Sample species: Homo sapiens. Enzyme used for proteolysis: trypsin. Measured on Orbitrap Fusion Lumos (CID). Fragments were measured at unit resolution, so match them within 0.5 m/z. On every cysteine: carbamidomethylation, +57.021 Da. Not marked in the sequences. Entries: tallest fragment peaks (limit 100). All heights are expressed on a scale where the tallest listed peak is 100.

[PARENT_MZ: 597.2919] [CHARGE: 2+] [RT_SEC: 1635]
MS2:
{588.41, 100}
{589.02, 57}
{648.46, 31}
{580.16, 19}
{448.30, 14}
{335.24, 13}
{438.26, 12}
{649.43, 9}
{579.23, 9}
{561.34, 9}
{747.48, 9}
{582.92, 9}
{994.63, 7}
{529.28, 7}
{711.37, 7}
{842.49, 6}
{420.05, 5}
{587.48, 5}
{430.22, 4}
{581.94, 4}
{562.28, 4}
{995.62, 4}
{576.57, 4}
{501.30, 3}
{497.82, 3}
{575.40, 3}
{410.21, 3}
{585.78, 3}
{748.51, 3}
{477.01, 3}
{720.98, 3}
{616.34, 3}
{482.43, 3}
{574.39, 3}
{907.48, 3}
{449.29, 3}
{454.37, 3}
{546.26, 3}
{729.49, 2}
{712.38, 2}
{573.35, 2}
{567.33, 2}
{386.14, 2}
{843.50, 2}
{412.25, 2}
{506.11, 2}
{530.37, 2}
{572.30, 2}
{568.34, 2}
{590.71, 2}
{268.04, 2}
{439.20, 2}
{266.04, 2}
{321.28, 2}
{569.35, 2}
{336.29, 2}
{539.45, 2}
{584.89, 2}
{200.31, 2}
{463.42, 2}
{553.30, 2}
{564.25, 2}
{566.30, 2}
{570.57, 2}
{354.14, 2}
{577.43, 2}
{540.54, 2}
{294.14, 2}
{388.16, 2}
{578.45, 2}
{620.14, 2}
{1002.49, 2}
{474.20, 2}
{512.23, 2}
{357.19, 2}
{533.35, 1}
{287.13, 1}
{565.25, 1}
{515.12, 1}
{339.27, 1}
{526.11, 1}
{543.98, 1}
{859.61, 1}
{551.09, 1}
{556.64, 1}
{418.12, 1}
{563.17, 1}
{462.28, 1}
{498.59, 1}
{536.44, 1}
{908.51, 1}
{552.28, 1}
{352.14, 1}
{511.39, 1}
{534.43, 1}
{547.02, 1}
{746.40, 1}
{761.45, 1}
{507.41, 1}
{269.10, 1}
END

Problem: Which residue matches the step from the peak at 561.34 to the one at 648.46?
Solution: The residue mass of serine (S) is 87.03, which matches the gap of 87.12.

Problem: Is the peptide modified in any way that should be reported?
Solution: No.

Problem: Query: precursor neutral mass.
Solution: 1192.569 Da; that is (m/z − 1.00728) times 2.

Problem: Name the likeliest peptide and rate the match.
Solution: QASCVSLLCR (confidence 99%)

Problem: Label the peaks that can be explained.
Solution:
* 335.24 = y2
* 430.22 = b4-NH3
* 448.30 = y3
* 449.29 = y3 M+1
* 454.37 = y7++
* 497.82 = y8++
* 529.28 = b5-NH3
* 530.37 = b5-NH3 M+1
* 546.26 = b5
* 561.34 = y4
* 562.28 = y4 M+1
* 588.41 = precursor-H2O++
* 616.34 = b6-NH3
* 648.46 = y5
* 649.43 = y5 M+1
* 747.48 = y6
* 748.51 = y6 M+1
* 842.49 = b8-NH3
* 843.50 = b8-NH3 M+1
* 907.48 = y7
* 908.51 = y7 M+1
* 994.63 = y8
* 995.62 = y8 M+1

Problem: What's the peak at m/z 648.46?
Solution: For m/z 648.46, the assignment is y5: the last 5 residues (SLLCR), charge 1+.

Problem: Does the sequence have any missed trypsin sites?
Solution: There are none.

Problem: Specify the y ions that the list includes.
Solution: y2, y3, y4, y5, y6, y7 and y8.

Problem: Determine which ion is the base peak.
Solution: The ion observed at m/z 588.41 is precursor-H2O++. It represents the whole peptide after loss of water.